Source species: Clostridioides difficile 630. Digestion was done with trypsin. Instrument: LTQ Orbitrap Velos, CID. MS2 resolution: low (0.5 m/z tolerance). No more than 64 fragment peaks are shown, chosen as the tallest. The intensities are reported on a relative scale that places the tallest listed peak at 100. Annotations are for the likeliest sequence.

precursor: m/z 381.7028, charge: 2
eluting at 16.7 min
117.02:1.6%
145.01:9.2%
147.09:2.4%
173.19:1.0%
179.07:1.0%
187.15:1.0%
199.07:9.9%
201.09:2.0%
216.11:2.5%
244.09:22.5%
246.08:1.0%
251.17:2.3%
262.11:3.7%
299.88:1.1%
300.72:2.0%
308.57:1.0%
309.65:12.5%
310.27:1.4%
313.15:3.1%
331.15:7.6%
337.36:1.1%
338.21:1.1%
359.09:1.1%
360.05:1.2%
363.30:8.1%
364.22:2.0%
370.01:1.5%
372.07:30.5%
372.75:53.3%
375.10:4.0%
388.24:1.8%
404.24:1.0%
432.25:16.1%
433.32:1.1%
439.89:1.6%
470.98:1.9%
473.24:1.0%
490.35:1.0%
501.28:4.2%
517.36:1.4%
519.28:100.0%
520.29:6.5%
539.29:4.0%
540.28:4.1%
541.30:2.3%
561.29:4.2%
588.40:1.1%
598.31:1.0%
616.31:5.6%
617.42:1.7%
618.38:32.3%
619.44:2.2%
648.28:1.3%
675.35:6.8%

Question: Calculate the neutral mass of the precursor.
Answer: The value is 761.391 Da, the product of (m/z − 1.00728) and 2.

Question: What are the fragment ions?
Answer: 519.28 y5 | 372.75 prec-H2O^2+ | 618.38 y6 | 244.09 b3 | 432.25 y4 | 309.65 y6^2+ | 145.01 b2 | 331.15 b4 | 675.35 y7 | 520.29 y5 iso1 | 616.31 b7 | 375.10 y3 | 262.11 y2 | 313.15 b4-H2O | 216.11 a3 | 147.09 y1 | 619.44 y6 iso1 | 617.42 b7 iso1 | 433.32 y4 iso1

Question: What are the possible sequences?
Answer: SGVSGIDK (99%)

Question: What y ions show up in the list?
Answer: y1, y2, y3, y4, y5, y6 and y7.

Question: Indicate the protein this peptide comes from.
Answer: 3-oxoacyl-[acyl-carrier-protein] synthase 2 (fabF, Q18B43), residues 29 to 36.

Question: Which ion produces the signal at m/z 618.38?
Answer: The signal at m/z 618.38 is annotated y6: the last 6 residues (VSGIDK), charge 1+.

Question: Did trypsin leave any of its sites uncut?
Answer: The peptide contains none.